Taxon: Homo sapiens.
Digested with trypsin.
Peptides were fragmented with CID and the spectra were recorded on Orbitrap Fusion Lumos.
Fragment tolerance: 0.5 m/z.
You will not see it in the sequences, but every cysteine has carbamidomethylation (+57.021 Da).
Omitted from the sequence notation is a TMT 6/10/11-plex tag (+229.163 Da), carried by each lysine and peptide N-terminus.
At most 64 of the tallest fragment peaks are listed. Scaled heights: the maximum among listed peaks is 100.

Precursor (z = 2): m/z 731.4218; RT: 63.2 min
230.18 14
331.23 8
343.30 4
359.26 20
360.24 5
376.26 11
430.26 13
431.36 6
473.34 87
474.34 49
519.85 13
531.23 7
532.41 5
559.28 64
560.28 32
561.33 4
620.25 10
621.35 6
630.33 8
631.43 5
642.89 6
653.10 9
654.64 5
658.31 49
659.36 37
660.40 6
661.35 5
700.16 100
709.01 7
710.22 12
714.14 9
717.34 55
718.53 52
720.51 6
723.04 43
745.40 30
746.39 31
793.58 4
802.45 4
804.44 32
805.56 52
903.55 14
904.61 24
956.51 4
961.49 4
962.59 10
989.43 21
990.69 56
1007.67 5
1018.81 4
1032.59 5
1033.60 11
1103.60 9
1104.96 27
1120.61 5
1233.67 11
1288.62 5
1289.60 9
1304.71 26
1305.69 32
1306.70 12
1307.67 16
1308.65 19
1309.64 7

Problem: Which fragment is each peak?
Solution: y1 at 376.26, y2 at 473.34, y3 at 620.25, y4 at 717.34, y5 at 804.44, y6 at 903.55, y7 at 1032.59, y8 at 1103.60, b2 at 430.26, b3 at 559.28, b4 at 658.31, b5 at 745.40, b7 at 989.43, a1 at 331.23, a3 at 531.23, a4 at 630.33, a7 at 961.49, b3 13C at 560.28

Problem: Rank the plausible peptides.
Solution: {"EAEVSPFPK": "99%"}

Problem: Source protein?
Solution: Apolipoprotein B receptor (APOBR, Q0VD83), residues 418 to 426.

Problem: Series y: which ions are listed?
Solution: y1, y2, y3, y4, y5, y6, y7 and y8.

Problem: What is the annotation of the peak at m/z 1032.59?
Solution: That peak, m/z 1032.59, is y7: the last 7 residues (EVSPFPK), charge 1+.